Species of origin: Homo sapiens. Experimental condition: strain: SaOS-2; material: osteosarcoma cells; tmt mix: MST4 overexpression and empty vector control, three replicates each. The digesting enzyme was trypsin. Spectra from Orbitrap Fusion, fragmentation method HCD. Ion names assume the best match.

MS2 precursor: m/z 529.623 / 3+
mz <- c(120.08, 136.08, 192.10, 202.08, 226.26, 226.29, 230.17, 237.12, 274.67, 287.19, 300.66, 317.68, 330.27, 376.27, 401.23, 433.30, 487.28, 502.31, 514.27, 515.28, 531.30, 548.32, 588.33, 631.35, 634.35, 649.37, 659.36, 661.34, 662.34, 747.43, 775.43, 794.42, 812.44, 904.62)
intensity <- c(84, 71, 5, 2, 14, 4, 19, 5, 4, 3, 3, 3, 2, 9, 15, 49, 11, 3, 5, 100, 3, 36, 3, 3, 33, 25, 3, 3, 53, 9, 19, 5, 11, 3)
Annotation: 120.08 [immonium F], 136.08 [immonium Y], 230.17 [whole tag], 274.67 [y3 2+], 287.19 [b1], 376.27 [y1], 401.23 [b2], 433.30 [y2], 487.28 [a3], 515.28 [b3], 531.30 [y3-NH3], 548.32 [y3], 634.35 [a4], 649.37 [y4], 662.34 [b4], 747.43 [a5], 775.43 [b5], 794.42 [y5-H2O], 812.44 [y5]
Peptide: (tmt)-GNNFLYTN(deam)GK(tmt) (prob. 0.99)
Elemental formula: C66[13C]8H113N15[15N]2O21 | Backbone bonds with an ion: 9 of 9 | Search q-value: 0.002 | Taxon: Homo sapiens | Measured neutral mass: 1585.847 Da | Order not fixed by the main ion series: none